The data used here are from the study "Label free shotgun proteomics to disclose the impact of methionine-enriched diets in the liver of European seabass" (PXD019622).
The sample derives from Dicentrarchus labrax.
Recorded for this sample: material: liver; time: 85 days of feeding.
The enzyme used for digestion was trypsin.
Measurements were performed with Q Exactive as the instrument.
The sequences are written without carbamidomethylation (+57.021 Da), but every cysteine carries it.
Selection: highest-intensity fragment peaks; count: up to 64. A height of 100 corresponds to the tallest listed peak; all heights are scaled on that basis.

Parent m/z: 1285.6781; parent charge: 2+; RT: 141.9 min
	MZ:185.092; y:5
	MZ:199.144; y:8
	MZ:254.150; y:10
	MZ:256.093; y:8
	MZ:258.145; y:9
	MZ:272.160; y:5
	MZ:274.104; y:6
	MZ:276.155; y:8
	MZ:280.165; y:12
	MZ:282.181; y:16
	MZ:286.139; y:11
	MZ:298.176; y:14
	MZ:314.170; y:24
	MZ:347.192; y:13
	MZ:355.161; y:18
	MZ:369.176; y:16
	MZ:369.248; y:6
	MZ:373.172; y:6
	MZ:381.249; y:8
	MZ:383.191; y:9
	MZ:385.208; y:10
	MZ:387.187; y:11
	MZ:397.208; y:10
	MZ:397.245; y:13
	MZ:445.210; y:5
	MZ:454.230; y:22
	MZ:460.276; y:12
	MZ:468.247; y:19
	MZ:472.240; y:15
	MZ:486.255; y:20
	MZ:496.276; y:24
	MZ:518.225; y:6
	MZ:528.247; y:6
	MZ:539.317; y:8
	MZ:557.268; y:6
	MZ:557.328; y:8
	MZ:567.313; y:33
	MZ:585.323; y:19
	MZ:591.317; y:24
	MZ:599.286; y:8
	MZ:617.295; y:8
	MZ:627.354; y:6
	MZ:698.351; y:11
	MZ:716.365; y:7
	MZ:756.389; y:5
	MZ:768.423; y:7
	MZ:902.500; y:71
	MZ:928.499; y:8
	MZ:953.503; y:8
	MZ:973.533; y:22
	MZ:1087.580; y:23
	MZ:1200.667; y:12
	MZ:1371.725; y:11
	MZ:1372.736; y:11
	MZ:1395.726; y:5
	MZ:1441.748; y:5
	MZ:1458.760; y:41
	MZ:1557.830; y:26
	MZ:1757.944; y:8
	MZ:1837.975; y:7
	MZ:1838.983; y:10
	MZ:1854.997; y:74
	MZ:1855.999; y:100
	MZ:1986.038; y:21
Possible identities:
#1 VVDASIMPSIVSGNLNAPTIMIAEK | 0.99
Modifications: none
Elemental formula: C112H192N28O36S2
Theoretical neutral mass: 2569.3495 Da
Mass error: -3.1 ppm
Cleavages seen: 18 of 24
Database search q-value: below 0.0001
Source protein: Choline dehydrogenase (chdh, A0A8P4KQV1)
Fragment ions: y2 at 276.155, y3 at 347.192, y4 at 460.276, y5 at 591.317, y8 at 902.500, y9 at 973.533, y10 at 1087.580, y11 at 1200.667, y13 at 1371.725, y14 at 1458.760, y15 at 1557.830, y17 at 1757.944, y18 at 1854.997, y19 at 1986.038, b2 at 199.144, b3 at 314.170, b4 at 385.208, b5 at 472.240, b6 at 585.323, b7 at 716.365, y2-H2O at 258.145, y18-NH3 at 1837.975, b5-H2O at 454.230, b6-H2O at 567.313, b7-H2O at 698.351, a6 at 557.328, int. PS at 185.092, int. ASI-H2O at 254.150, int. DAS-H2O at 256.093, int. ASI at 272.160, int. DAS at 274.104, int. PSI-H2O at 280.165, int. VDA at 286.139, int. PSI at 298.176, int. VDAS at 373.172, int. DASI at 387.187, int. PSIV at 397.245, int. MIAE at 445.210, int. PTIMIA at 627.354, y13 13C at 1372.736, y18-NH3 13C at 1838.983, y18 13C at 1855.999